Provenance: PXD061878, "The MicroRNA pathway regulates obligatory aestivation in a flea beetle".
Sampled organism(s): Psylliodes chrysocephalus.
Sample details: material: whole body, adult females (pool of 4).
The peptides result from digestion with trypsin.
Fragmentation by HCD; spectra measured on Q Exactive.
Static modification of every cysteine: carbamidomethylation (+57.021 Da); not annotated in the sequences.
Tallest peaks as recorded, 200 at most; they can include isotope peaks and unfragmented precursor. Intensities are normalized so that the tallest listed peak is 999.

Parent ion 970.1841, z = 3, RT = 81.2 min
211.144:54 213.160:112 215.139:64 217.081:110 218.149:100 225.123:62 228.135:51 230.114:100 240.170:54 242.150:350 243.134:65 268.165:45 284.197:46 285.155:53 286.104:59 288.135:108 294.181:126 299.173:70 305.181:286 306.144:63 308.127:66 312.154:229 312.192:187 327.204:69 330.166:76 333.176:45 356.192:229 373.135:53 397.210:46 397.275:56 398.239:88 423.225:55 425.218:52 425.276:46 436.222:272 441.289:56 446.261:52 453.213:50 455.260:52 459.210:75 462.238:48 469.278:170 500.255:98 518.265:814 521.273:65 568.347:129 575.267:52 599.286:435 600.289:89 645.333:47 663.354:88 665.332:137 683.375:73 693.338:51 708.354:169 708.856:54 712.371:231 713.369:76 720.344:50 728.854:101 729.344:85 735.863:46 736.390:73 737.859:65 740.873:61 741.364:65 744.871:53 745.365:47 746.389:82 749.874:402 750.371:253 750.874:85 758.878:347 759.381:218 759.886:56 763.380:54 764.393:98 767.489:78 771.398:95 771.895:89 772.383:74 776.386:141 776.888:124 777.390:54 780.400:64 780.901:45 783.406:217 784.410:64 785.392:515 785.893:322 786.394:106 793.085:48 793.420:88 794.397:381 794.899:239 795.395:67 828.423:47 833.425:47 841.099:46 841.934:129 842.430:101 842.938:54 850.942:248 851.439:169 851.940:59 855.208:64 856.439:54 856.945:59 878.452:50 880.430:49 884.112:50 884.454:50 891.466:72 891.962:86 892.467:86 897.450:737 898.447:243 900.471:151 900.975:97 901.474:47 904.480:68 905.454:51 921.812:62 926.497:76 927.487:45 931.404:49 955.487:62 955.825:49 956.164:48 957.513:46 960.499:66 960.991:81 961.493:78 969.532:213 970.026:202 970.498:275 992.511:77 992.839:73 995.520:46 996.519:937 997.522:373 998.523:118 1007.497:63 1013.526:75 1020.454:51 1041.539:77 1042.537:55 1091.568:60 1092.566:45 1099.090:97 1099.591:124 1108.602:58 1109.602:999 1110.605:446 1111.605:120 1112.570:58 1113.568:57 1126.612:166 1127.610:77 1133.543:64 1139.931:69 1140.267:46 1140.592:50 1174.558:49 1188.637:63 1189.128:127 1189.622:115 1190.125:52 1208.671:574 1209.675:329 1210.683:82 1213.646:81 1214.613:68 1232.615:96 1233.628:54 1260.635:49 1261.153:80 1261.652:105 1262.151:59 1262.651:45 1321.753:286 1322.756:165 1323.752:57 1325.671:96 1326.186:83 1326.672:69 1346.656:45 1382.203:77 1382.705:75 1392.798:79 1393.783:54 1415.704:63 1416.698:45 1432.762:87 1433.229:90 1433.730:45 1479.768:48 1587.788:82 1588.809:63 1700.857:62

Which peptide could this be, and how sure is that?
  IQNLVDKDSLSSDTALVLVNALYMSAK [high]

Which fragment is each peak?
int LV 213.160; int DT 217.081; y2 218.149; b2-NH3 225.123; int NL 228.135; b2 242.150; int ALV 284.197; int VNA 285.155; int NAL 299.173; y3 305.181; int NLV 327.204; b3 356.192; int LVNA 398.239; y4 436.222; int QNLV 455.260; int NALY 462.238; b4 469.278; b5 568.347; y5 599.286; y5+i 600.289; b6 683.375; b13^2 708.354; b13^2+i 708.856; y6 712.371; y6+i 713.369; b14-H2O^2 749.874; b14-H2O^2+i 750.371; b14-H2O^2+2i 750.874; b14^2 758.878; b14^2+i 759.381; b14^2+2i 759.886; y7 783.406; y7+i 784.410; b15-H2O^2 785.392; b15-H2O^2+i 785.893; b15-H2O^2+2i 786.394; b15^2 794.397; b15^2+i 794.899; b15^2+2i 795.395; b16-H2O^2 841.934; b16-H2O^2+i 842.430; b16-H2O^2+2i 842.938; b16^2 850.942; b16^2+i 851.439; b16^2+2i 851.940; y8-NH3 880.430; b17-H2O^2 891.466; y17^2 891.962; y17^2+i 892.467; y8 897.450; y8+i 898.447; b17^2 900.471; b17^2+i 900.975; b17^2+2i 901.474; b8 926.497; b9-H2O 995.520; y9 996.519; y9+i 997.522; y9+2i 998.523; b9 1013.526; b21^2 1099.090; b21^2+i 1099.591; b10-H2O 1108.602; y10 1109.602; y10+i 1110.605; y10+2i 1111.605; b10 1126.612; b10+i 1127.610; y11 1208.671; y11+i 1209.675; y11+2i 1210.683; b11 1213.646; y12 1321.753; y12+i 1322.756; y12+2i 1323.752; y25-NH3^2 1325.671; y13 1392.798; b13 1415.704; b13+i 1416.698; b15 1587.788; b16 1700.857

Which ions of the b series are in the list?
b2, b3, b4, b5, b6, b8, b9, b10, b11, b13, b14, b15, b16, b17 and b21.

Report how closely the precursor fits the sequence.
The deviation from the calculated m/z of 970.1827 is +1.4 ppm.